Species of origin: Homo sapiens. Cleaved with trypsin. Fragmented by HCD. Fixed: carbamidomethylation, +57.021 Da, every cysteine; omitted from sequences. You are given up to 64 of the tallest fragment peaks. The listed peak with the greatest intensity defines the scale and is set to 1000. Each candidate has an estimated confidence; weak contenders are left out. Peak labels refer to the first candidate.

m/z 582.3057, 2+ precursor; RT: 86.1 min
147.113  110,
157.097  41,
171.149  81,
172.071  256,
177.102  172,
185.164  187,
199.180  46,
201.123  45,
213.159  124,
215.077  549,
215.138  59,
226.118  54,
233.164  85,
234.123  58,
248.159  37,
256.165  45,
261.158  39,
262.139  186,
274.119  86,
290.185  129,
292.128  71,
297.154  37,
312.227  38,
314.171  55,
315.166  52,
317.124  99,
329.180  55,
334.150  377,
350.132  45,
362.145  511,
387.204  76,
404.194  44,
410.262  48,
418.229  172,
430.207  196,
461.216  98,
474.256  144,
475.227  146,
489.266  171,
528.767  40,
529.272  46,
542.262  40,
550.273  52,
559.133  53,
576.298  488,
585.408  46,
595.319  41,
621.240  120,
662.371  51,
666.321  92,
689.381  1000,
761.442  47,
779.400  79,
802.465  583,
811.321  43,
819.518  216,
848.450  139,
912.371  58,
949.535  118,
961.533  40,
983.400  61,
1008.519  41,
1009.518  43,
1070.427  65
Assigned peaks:
147.113 → y1
262.139 → y2
418.229 → y4
489.266 → y5
576.298 → y6
689.381 → y7
802.465 → y8
949.535 → y9
215.077 → b2
362.145 → b3
475.227 → b4
334.150 → a3
157.097 → GV internal
201.123 → LS internal
233.164 → FI-CO internal
261.158 → FI internal
315.166 → SAGV internal
329.180 → LSAG internal
Putative peptide: (+43.01)-GNFILSAGVDK, almost certain, 99%
Mass error: -1.2 ppm | Intensity explained: 56% | Source protein: F-box-like/WD repeat-containing protein TBL1XR1 (TBL1XR1, Q9BZK7) | Protein's organism: Homo sapiens | Observed mass: 1162.597 Da | Residues the ladder does not order: G1-N2, G8-V9